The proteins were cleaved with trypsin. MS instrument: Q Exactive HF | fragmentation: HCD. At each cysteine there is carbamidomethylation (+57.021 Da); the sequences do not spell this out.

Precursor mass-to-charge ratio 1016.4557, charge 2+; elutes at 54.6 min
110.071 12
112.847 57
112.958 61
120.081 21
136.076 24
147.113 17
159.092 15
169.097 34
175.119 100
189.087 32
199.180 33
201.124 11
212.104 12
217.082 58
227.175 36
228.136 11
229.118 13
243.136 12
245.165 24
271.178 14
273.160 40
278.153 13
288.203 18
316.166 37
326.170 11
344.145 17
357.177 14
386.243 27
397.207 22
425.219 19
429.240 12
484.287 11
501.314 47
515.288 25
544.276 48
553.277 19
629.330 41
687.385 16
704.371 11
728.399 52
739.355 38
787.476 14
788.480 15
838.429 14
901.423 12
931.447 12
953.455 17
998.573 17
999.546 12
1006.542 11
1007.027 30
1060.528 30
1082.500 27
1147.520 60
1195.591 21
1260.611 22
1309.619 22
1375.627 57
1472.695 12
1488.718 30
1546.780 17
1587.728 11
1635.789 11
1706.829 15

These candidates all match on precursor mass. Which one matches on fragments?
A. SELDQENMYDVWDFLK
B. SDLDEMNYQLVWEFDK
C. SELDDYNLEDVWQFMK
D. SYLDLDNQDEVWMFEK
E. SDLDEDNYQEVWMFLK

(C)
Matched b and y ions by option: 3 for A, 2 for B, 13 for C, 1 for D and 2 for E.

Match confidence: 0.99
Peak annotations: 147.11 -> y1, 278.15 -> y2, 425.22 -> y3, 553.28 -> y4, 739.36 -> y5, 838.43 -> y6, 953.46 -> y7, 1082.50 -> y8, 1195.59 -> y9, 1309.62 -> y10, 1472.70 -> y11, 1587.73 -> y12, 217.08 -> b2, 189.09 -> a2, 344.15 -> LDD internal, 357.18 -> NLE internal, 120.08 -> imm. F, 136.08 -> imm. Y, 159.09 -> imm. W